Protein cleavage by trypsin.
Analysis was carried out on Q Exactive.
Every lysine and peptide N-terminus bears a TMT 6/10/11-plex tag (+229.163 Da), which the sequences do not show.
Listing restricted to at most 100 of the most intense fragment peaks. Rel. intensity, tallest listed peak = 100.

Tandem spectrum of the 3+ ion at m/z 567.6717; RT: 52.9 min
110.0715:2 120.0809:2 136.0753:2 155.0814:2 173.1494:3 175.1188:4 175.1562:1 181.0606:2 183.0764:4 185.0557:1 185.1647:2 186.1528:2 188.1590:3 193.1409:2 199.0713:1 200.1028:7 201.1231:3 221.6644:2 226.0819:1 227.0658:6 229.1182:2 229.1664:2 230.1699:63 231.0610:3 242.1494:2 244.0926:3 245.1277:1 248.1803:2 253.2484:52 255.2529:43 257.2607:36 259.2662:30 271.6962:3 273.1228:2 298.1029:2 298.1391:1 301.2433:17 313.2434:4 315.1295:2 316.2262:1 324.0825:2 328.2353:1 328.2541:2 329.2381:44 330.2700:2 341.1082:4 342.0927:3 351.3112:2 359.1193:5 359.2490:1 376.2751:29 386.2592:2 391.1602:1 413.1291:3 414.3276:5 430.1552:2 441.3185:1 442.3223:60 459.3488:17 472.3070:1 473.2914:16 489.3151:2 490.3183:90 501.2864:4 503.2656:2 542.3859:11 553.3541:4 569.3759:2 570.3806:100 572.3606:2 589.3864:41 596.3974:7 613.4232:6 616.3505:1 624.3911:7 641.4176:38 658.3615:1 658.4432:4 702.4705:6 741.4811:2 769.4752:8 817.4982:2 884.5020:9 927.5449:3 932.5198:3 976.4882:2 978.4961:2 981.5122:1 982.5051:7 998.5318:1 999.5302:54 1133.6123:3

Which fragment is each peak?
376.2751 is y1 +K, 490.3183 is y2 +N, 589.3864 is y3 +V, 702.4705 is y4 +L, 817.4982 is y5 +D, 932.5198 is y6 +D, 329.2381 is b1 +V, 442.3223 is b2 +L, 570.3806 is b3 +Q, 641.4176 is b4 +A, 769.4752 is b5 +Q, 884.5020 is b6 +D, 999.5302 is b7 +D, 359.2490 is y1-17, 472.3070 is y2-18, 473.2914 is y2-17, 572.3606 is y3-17, 553.3541 is b3-17, 624.3911 is b4-17, 981.5122 is b7-18, 982.5051 is b7-17, 301.2433 is a1, 414.3276 is a2, 542.3859 is a3, 613.4232 is a4, 741.4811 is a5, 200.1028 is internal QA, 201.1231 is internal DL-28, 229.1182 is internal DL, 231.0610 is internal DD, 242.1494 is internal LQ, 244.0926 is internal QD, 315.1295 is internal AQD, 359.1193 is internal QDD, 430.1552 is internal AQDD, 230.1699 is whole tag

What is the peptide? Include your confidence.
VLQAQDDLVNK, probability 99%

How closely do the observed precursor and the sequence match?
The theoretical value, m/z 567.6698, yields a relative error of +3.4 ppm.